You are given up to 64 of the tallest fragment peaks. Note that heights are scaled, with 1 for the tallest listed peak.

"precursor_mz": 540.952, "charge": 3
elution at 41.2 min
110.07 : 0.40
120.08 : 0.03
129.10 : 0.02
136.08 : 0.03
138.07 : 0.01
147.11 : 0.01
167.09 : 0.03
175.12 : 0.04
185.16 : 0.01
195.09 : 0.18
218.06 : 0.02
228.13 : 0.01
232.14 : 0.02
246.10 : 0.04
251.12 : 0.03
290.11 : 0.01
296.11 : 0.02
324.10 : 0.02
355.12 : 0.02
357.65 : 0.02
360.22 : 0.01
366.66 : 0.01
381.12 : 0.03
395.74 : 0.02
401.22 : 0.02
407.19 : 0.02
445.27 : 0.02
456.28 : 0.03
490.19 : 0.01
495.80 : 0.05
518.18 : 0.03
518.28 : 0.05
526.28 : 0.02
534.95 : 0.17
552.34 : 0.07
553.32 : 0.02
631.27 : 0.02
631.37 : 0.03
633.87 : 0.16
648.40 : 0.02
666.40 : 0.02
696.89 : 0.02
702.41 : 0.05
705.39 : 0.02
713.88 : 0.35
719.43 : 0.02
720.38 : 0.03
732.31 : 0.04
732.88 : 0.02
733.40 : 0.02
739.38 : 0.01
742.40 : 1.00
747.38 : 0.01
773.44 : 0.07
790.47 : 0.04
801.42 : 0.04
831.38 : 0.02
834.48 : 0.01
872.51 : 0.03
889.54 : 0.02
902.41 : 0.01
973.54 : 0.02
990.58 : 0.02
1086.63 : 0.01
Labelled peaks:
y(1) +R: 175.12
y(2) +G: 232.14
y(5) +IFR: 648.40
y(6) +A: 719.43
y(6)^2: 360.22
y(7) +A: 790.47
y(7)^2: 395.74
y(8) +V: 889.54
y(8)^2: 445.27
y(9) +T: 990.58
y(9)^2: 495.80
y(10)^2 +L: 552.34
y(11)^2 +Y: 633.87
y(12)^2 +C[Carbamidomethyl]: 713.88
y(13)^2 +G: 742.40
b(2) +HG: 195.09
b(3) +C[Carbamidomethyl]: 355.12
b(4) +Y: 518.18
b(6) +LT: 732.31
b(6)^2: 366.66
b(7) +V: 831.38
b(8) +A: 902.41
y(4)-NH3: 518.28
y(5)-NH3: 631.37
y(6)-NH3: 702.41
y(7)-NH3: 773.44
y(8)-NH3: 872.51
y(10)-NH3: 1086.63
y(13)-H2O^2: 733.40
b(6)-H2O^2: 357.65
b(7)-H2O^2: 407.19
a(2): 167.09
a(4): 490.19
parent-H2O^3: 534.95
internal-GC[Carbamidomethyl]: 218.06
internal-C[Carbamidomethyl]Y-CO: 296.11
internal-C[Carbamidomethyl]Y: 324.10
internal-GC[Carbamidomethyl]Y: 381.12
immonium H: 110.07
immonium F: 120.08
immonium Y: 136.08
Rank 1: HGC[Carbamidomethyl]YLTVAAIFRGR, probability 0.99
Mods: carbamidomethylation on C3 | Theoretical neutral mass: 1619.8355 Da | Matched intensity: 87% | Bond coverage: 11 of 13 | Observed mass: 1619.834 Da | Order not fixed by the main ion series: I10-R12

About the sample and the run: Recorded for this sample: run type: standard. Fragmentation: HCD. The sample consists of synthetic peptides.